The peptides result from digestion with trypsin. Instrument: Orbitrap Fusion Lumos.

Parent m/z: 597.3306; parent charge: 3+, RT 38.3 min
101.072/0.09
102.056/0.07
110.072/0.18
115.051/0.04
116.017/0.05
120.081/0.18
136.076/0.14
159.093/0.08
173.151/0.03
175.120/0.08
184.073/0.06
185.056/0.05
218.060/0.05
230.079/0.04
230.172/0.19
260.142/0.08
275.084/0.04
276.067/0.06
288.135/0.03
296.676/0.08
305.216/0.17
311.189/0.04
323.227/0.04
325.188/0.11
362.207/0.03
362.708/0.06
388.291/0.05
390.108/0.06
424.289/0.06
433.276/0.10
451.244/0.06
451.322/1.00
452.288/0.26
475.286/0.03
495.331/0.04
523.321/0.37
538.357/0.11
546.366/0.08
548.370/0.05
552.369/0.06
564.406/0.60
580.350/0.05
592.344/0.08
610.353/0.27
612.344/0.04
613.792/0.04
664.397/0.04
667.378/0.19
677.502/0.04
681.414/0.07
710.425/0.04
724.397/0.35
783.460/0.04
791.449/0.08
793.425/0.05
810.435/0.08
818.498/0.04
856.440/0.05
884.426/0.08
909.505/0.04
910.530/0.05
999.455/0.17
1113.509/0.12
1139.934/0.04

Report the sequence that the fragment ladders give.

The uncharged mass of the precursor at m/z 597.3306 (3+) is 1788.970 Da.

b series from the N-terminal end, starting value H+ (1.007):
b1 452.288: +451.281 = F with the terminal +304.21
b2 523.321: +71.033 = A
b3 610.353: +87.032 = S
b4 667.378: +57.025 = G
b5 724.397: +57.019 = G
b6 884.426: +160.029 = C(+57.02)
b7 999.455: +115.029 = D
Difference between MH+ less water and the last b ion: 772.51 = a gap of unknown composition

Putting the steps together: (+304.21)-FASGGC(+57.02)D[772.51]. This is not a full sequence.

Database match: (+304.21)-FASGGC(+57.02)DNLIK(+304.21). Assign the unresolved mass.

NLIK(+304.21) accounts for the 772.51 gap (calc. 772.513).
The peptide's calculated mass is 1788.969 Da.

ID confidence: 99%
Peak identities:
m/z 451.322: y1+
m/z 564.406: y2+
m/z 452.288: b1+
m/z 523.321: b2+
m/z 610.353: b3+
m/z 667.378: b4+
m/z 724.397: b5+
m/z 884.426: b6+
m/z 999.455: b7+
m/z 592.344: b3-H2O+
m/z 424.289: a1+
m/z 495.331: a2+
m/z 115.051: GG internal
m/z 218.060: GC(+57.02) internal
m/z 230.079: DN internal
m/z 275.084: GGC(+57.02) internal
m/z 276.067: C(+57.02)D internal
m/z 390.108: C(+57.02)DN internal
m/z 120.081: immonium F
m/z 305.216: cleaved tag